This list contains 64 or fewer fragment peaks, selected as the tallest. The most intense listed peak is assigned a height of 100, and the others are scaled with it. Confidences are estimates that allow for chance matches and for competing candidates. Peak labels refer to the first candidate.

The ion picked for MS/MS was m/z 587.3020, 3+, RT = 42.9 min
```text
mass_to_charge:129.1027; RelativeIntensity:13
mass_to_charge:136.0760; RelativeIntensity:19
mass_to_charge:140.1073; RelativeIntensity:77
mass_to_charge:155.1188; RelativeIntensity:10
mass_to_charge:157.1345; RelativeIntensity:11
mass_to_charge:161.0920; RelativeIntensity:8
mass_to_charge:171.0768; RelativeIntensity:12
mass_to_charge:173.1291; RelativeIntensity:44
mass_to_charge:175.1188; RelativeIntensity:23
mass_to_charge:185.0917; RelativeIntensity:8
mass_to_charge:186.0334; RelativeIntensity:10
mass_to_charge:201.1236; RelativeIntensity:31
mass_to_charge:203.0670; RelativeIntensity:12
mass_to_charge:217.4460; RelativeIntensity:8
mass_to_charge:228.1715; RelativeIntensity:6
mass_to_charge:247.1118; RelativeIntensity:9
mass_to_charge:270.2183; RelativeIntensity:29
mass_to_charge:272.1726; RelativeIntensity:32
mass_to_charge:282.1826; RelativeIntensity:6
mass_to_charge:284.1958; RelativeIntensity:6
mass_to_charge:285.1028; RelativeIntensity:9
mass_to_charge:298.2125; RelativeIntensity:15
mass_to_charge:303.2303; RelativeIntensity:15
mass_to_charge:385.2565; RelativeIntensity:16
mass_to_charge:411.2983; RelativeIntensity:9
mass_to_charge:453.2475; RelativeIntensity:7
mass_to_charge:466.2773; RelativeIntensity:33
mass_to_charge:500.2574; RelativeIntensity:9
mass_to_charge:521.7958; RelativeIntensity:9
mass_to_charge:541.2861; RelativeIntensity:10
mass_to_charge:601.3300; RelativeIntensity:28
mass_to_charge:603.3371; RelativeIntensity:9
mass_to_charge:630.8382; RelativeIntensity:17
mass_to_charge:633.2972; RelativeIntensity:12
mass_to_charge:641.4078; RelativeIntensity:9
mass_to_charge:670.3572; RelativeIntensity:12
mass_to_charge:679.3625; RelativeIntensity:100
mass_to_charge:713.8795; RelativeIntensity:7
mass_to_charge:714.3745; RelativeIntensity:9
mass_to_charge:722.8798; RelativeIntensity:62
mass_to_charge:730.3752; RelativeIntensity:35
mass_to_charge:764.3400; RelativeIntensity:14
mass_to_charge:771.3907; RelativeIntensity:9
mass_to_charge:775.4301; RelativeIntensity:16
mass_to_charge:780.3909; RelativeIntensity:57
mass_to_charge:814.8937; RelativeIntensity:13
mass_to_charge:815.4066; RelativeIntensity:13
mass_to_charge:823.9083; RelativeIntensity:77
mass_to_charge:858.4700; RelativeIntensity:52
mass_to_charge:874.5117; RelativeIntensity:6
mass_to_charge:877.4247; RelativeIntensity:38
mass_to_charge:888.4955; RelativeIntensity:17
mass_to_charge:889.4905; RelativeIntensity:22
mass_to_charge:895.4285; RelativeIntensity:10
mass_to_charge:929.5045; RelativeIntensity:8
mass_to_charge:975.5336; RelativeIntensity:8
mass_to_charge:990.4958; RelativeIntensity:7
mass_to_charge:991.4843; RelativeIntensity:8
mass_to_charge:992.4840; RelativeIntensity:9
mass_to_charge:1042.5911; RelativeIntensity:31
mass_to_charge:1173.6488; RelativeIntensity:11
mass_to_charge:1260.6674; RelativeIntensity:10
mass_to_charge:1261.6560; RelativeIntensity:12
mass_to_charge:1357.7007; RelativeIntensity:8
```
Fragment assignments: a2 173.1291 | y1 175.1188 | int SP 185.0917 | b2 201.1236 | int SD 203.0670 | y2 272.1726 | y3 385.2565 | int PSMK(prop) 500.2574 | y8++ 521.7958 | y5 601.3300 | y10++ 630.8382 | y11-H2O++ 670.3572 | y11++ 679.3625 | y12-H2O++ 713.8795 | y12++ 722.8798 | y6 730.3752 | y13-H2O++ 771.3907 | y13++ 780.3909 | y14++ 823.9083 | y7 858.4700 | y8 1042.5911 | y10 1260.6674
Likeliest peptide: LSDSPSMK(prop)KESELPR [fairly confident, 90%]
Bonds covered: 12 of 14; Order taken from the database: S6-M7, S11-E12

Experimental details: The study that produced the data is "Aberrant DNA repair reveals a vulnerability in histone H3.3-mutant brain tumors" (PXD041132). The origin of the sample is Homo sapiens. Sample conditions: strain: U2OS; material: cells (histone gel bands from total extract). The protease used was trypsin. For these measurements the instrument was Q Exactive HF and fragmentation was done by HCD.